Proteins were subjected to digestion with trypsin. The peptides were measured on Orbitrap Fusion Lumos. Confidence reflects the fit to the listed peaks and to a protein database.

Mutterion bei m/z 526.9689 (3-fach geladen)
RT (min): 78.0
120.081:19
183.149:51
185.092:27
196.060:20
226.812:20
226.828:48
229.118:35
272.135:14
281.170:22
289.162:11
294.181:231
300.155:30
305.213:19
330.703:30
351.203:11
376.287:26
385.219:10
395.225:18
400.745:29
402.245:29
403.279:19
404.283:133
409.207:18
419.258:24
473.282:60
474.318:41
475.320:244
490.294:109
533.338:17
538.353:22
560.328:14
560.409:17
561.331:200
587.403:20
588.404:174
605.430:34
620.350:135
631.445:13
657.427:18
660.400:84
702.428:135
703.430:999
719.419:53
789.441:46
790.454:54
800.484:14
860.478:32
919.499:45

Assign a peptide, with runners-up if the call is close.
[TMTpro]-NAAVEAVFALNR - very high, 99%

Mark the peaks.
289.162: y2 | 402.245: y3 | 473.282: y4 | 620.350: y5 | 719.419: y6 | 790.454: y7 | 919.499: y8 | 419.258: b1 | 490.294: b2 | 561.331: b3 | 660.400: b4 | 789.441: b5 | 860.478: b6 | 272.135: y2-17 | 385.219: y3-17 | 533.338: a3 | 300.155: internal AVE | 120.081: F immonium | 305.213: whole tag

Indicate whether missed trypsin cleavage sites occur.
It has none.